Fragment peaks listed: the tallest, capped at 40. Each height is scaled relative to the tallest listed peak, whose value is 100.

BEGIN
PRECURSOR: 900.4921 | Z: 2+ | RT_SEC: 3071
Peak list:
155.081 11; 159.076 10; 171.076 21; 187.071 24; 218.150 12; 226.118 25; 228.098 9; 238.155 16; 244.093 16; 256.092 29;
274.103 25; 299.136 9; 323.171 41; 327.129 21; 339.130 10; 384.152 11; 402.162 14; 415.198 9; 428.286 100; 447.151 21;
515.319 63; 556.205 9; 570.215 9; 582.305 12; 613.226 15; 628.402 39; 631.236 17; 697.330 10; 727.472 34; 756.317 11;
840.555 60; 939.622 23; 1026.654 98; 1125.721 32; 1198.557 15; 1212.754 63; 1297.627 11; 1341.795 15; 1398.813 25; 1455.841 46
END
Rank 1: GESAGGESVSVLVLSPLAK, firm
Modifications: none; Protein: Liver carboxylesterase 1 (CES1, P23141); Residues: 219-237; Protein's organism: Homo sapiens; Measured neutral mass: 1798.970 Da; Peptide ends: one end was not made by the enzyme; Residues whose order the peaks leave open: G1-E2, P16-L17, A18-K19
Labelled peaks: {"y4": 428.29, "y10": 1026.65, "y12": 1212.75, "y5": 515.32, "y8": 840.56, "y15": 1455.84, "y6": 628.40, "y7": 727.47, "y11": 1125.72, "b3-H2O": 256.09, "b3": 274.10, "y14": 1398.81, "b2": 187.07, "y9": 939.62, "b4-H2O": 327.13, "int(GGE)": 244.09, "y13": 1341.80, "b5": 402.16, "y2": 218.15, "b5-H2O": 384.15, "b9-H2O": 756.32, "a2": 159.08, "b7-H2O": 570.22}

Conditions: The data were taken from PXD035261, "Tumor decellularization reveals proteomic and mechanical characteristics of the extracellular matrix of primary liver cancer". Material from Homo sapiens was analysed. The digestion used trypsin. How were the spectra acquired? On Orbitrap Fusion Lumos, using HCD.